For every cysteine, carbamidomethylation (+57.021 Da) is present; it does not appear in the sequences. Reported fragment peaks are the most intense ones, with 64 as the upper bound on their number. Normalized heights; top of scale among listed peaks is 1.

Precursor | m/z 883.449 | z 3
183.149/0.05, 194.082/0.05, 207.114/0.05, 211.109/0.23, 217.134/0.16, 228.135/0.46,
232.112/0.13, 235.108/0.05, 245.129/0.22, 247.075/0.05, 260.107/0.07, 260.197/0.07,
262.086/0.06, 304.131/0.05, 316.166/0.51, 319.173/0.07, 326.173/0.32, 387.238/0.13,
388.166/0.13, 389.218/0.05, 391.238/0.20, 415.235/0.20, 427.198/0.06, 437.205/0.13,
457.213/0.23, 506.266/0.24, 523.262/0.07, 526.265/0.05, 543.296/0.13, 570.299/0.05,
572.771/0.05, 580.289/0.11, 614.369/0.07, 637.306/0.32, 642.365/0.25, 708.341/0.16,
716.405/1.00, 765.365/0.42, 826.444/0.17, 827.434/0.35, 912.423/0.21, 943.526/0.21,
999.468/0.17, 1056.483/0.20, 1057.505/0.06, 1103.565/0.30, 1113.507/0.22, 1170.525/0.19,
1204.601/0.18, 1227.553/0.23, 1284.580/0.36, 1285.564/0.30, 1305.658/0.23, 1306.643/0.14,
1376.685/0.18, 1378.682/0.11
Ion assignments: 260.197 y2 +IK, 391.238 y3 +M, 506.266 y4 +D, 716.405 y6 +PI, 943.526 y8 +VQ, 1103.565 y9 +C, 1204.601 y10 +T, 1305.658 y11 +T, 1376.685 y12 +A, 228.135 b2 +VQ, 543.296 b5 +PFA, 642.365 b6 +V, 826.444 y7-H2O, 827.434 y7-NH3, 211.109 b2-NH3, 526.265 b5-NH3, 614.369 a6, 217.134 PF-CO internal, 232.112 CV-CO internal, 245.129 PF internal, 247.075 DM internal, 260.107 CV internal, 262.086 TC internal, 316.166 PFA internal, 326.173 PID internal, 388.166 CVQ internal, 415.235 PFAV internal, 457.213 PIDM internal, 570.299 PIDMI internal
Sequences that fit: {"VQPFAVGGLSGCVATTCVQPIDMIK": 0.99}
Modifications: only the fixed ones | Elemental formula: C115H190N30O35S3 | Theoretical neutral mass: 2647.3172 Da | Explained intensity: 62% | Backbone bonds with an ion: 12 of 24 | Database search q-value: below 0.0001 | Protein match: 2-oxoglutarate/malate translocase OMT (BN1205_021420, B6KDT4) | Residues: 28-52 | Neutral mass: 2647.325 Da
Probable second peptide in the scan: FSSCGGGGGSFGAGGGFGSR (2+), giving 235.108 b2, 319.173 y3, 523.262 y5, 580.289 y6, 637.306 y7, 708.341 y8, 765.365 y9, 999.468 y11, 1056.483 y12, 1113.507 y13, 1170.525 y14, 1227.553 y15, 1284.580 y16

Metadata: The specimen is from Toxoplasma gondii RH. Experimental condition: strain: RH; material: tachyzoites (purified from human foreskin fibroblasts); treatment: biotin 160 µM; time: 18 h; medium: D10 medium on human foreskin fibroblasts; extract: streptavidin pull-down of biotinylated proteins, on-bead trypsin digest. Protease: trypsin. Instrument | Q Exactive.